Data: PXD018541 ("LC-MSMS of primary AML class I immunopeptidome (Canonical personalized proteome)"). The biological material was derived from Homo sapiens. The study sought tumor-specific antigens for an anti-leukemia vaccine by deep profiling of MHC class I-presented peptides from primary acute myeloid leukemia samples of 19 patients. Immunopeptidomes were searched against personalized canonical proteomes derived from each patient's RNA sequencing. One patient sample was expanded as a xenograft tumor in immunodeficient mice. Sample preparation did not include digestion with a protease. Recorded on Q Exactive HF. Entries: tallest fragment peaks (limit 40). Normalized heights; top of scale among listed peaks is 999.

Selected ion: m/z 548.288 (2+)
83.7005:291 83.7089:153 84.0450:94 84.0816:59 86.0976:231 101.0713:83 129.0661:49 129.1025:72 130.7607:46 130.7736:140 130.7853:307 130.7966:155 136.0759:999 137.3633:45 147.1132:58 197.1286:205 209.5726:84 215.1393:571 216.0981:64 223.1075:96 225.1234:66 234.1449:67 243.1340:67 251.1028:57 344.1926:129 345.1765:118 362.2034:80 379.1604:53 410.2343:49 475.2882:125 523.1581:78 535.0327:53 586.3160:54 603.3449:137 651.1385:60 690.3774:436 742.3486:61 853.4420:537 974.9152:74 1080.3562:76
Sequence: EIYSQIQSK 0.99
PTMs: none | Molecular formula: C48H78N12O17 | Calculated monoisotopic mass: 1094.5608 Da | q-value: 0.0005 | Protein: Transketolase (TKT, P29401) | Position in protein: 273-281 | Protein's organism: Homo sapiens | Observed mass: 1094.561 Da | Stretches of unproven order: E1-I2
Marked peaks: 84.0450 = imm E-H2O | 84.0816 = imm K-NH3 | 86.0976 = imm L/I | 101.0713 = imm Q | 129.1025 = y1-H2O | 136.0759 = imm Y | 147.1132 = y1 | 215.1393 = a2 | 216.0981 = internal SQ | 223.1075 = internal YS-CO | 225.1234 = b2-H2O | 234.1449 = y2 | 243.1340 = b2 | 251.1028 = internal YS | 344.1926 = y3-H2O | 345.1765 = y3-NH3 | 362.2034 = y3 | 379.1604 = internal YSQ | 475.2882 = y4 | 586.3160 = y5-NH3 | 603.3449 = y5 | 690.3774 = y6 | 853.4420 = y7